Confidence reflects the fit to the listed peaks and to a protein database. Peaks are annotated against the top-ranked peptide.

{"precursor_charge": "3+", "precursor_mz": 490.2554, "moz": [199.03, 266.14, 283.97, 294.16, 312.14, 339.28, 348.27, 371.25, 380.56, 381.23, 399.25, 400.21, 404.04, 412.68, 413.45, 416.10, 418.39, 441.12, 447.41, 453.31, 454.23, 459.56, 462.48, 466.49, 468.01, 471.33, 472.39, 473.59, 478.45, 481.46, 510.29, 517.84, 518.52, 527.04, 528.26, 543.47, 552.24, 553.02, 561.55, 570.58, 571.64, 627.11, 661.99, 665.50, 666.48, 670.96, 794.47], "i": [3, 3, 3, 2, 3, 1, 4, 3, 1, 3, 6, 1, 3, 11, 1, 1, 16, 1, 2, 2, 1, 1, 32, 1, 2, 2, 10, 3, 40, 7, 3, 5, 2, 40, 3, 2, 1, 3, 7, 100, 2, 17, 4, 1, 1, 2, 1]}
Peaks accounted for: 199.03 (b2-H2O), 312.14 (b3-H2O), 348.27 (y5 2+), 399.25 (b4-H2O), 400.21 (b4-H2O isotope), 412.68 (y6 2+), 418.39 (y10 3+), 462.48 (y7 2+), 527.04 (y8 2+), 570.58 (y9 2+), 627.11 (y10 2+)
Interpretation: ESLSEVEEKYKK (0.99)
Modifications: none
Molecular formula: C64H105N15O24
Monoisotopic mass: 1467.7457 Da
Bonds covered: 6 of 11
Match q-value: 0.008
Protein match: Leucine-rich repeat flightless-interacting protein 2 (Lrrfip2, Q91WK0)
Location: 129-140
Species: Mus musculus

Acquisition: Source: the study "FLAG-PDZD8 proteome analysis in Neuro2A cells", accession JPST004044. Organism(s): Mus musculus. The proteins were cleaved with trypsin. The peptides were measured on LTQ Orbitrap. The fragment scans are low resolution (about ±0.5 m/z).